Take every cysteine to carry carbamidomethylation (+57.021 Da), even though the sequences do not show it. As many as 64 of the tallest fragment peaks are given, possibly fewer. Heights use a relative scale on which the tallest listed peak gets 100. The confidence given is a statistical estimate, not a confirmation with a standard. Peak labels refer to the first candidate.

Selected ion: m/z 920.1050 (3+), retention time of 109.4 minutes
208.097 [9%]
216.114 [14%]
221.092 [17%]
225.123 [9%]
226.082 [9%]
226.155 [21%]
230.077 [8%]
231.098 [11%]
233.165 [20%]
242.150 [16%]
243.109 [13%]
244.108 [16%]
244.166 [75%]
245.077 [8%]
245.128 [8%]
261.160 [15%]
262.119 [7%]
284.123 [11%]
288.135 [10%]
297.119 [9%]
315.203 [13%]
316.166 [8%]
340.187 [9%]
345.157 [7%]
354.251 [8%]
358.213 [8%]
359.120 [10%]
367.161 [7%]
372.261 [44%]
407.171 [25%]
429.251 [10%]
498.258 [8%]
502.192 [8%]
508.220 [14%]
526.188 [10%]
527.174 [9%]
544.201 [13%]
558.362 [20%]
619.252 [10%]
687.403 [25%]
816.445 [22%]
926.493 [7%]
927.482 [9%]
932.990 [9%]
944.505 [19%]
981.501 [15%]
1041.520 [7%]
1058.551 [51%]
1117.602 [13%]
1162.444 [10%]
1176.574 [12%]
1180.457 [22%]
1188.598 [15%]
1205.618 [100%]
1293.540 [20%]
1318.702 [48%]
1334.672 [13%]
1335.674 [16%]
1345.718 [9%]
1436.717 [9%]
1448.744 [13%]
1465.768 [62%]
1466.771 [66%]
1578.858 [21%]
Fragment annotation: y2 = 244.166, y3 = 372.261, y5 = 558.362, y6 = 687.403, y7 = 816.445, y8 = 944.505, y9 = 1058.551, y10 = 1205.618, y11 = 1318.702, y12 = 1465.768, y13 = 1578.858, y20++ = 1176.574, b2 = 221.092, b3 = 407.171, b4 = 508.220, b10 = 1180.457, b11 = 1293.540, y2-H2O = 226.155, y3-H2O = 354.251, y8-H2O = 926.493, y8-NH3 = 927.482, y9-NH3 = 1041.520, y10-NH3 = 1188.598, y12-NH3 = 1448.744, b5-H2O = 619.252, b10-H2O = 1162.444, int(GW-CO) = 216.114, int(ND) = 230.077, int(TE) = 231.098, int(IF-CO) = 233.165, int(QI) = 242.150, int(NQ) = 243.109, int(GW) = 244.108, int(DE) = 245.077, int(IF) = 261.160, int(FN) = 262.119, int(WT) = 288.135, int(SVK) = 315.203, int(GWT) = 345.157, int(END) = 359.120, y12 M+1 = 1466.771
Best candidate: YGWTENDEGQIFIFNQEESVKPK (confidence 99%)
Chemical formula: C125H180N30O41 | Calculated monoisotopic mass: 2757.2922 Da | Matched intensity: 80% | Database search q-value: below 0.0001 | Organism: Dicentrarchus labrax | Measured neutral mass: 2757.293 Da

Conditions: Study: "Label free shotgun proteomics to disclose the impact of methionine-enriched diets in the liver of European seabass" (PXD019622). The sample derives from Dicentrarchus labrax. Sample conditions: material: liver; time: 85 days of feeding. Digestion was done with trypsin. What were the spectra measured on? Q Exactive.